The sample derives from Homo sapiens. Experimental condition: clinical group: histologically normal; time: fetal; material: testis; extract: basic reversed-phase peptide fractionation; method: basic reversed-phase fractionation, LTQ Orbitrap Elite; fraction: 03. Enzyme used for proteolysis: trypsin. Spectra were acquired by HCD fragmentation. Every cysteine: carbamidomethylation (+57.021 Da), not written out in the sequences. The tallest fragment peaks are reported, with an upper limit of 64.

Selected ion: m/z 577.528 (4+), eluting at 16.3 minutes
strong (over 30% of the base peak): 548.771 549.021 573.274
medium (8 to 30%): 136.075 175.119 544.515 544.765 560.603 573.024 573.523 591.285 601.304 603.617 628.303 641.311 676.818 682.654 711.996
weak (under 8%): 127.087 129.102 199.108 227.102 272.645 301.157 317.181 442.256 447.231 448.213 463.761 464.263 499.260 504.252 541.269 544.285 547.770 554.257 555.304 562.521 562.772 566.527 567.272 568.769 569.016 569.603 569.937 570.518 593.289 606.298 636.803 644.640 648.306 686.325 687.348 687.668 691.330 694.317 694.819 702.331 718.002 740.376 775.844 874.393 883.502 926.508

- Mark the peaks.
  175.119 y1
447.231 y4
544.285 y5
272.645 y5++
601.304 y6
301.157 y6++
504.252 y9++
547.770 y10++
591.285 y11++
648.306 y12++
676.818 y13++
560.603 y16+++
603.617 y17+++
641.311 y18+++
548.771 y20++++
499.260 b4
628.303 b5
694.317 b13++
775.844 b14++
569.603 b15+++
682.654 b19+++
740.376 y7-NH3
573.024 prec-H2O++++
573.274 prec-NH3++++
136.075 Imm-Y
549.021 y20++++ M+1
569.937 b15+++ M+1
573.523 prec-NH3++++ M+1
694.819 b13++ M+1

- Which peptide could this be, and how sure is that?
  * DNRLEGNRGNSSSYRGPGQSR	0.99